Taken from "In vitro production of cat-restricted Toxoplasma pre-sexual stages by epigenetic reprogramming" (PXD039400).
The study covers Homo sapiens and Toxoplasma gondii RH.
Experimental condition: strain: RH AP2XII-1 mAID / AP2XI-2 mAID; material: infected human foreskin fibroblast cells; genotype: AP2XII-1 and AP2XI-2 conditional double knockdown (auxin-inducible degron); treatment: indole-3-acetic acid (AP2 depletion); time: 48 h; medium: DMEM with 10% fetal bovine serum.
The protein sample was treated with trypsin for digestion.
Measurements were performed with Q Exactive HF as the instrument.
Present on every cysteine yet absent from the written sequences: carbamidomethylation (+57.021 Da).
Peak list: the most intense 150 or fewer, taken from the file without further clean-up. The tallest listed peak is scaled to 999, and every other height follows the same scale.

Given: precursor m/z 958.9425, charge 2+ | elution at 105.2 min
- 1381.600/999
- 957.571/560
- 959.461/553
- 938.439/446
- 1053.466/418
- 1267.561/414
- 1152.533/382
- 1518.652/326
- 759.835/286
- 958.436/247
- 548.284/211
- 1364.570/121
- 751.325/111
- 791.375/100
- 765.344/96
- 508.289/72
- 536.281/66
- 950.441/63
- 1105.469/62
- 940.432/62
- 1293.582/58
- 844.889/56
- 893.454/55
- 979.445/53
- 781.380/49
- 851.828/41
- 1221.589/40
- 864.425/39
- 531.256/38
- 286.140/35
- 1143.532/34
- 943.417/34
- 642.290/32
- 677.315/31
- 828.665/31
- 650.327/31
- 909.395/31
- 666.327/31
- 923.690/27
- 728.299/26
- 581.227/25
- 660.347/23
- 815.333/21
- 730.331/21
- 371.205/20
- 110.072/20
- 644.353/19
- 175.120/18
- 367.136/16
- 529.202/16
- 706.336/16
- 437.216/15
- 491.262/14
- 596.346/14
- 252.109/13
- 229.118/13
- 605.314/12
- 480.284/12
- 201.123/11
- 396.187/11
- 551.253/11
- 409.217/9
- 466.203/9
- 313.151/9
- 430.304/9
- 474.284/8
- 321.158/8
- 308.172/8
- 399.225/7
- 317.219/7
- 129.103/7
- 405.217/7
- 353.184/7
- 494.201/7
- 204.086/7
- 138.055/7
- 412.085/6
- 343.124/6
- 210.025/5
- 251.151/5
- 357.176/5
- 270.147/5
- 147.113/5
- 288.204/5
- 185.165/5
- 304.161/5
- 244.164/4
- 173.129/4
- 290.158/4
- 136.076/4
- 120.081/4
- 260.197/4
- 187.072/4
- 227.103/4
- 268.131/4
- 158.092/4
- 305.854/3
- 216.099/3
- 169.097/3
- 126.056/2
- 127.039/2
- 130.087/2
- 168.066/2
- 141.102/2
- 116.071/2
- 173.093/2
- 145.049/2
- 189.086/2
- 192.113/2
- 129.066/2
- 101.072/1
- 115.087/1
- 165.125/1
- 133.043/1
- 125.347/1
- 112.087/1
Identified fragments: y1 175.12, y2 304.16, y4 548.28, y6 791.38, y7 938.44, y8 1053.47, y9 1152.53, y10 1267.56, y11 1381.60, y12 1518.65, y12++ 759.84, y14++ 844.89, b2 229.12, b3 286.14, b4 399.23, b5 536.28, b6 650.33, b8 864.43, b9 979.45, y1-NH3 158.09, y4-NH3 531.26, y11-NH3 1364.57, y12-NH3++ 751.33, b3-H2O 268.13, a2 201.12, a5 508.29, int EG 187.07, int EP 227.10, int LH 251.15, int HN 252.11, int GLH 308.17, int HND 367.14, int EGLH 437.22, int HNDV 466.20, immonium H 110.07, immonium R-NH3 112.09, immonium F 120.08
Proposed sequence: VEGLHNDVDFNEPFER
Reliability: 99%
PTMs: none | Calculated mass: 1915.8701 Da | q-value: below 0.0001 | From protein: DnaK family protein (BN1205_067845, V4ZFG5) | Residues: 375-390 | Species: Toxoplasma gondii | Precursor neutral mass: 1915.870 Da | Residues whose order the peaks leave open: V1-E2, N11-E12, P13-F14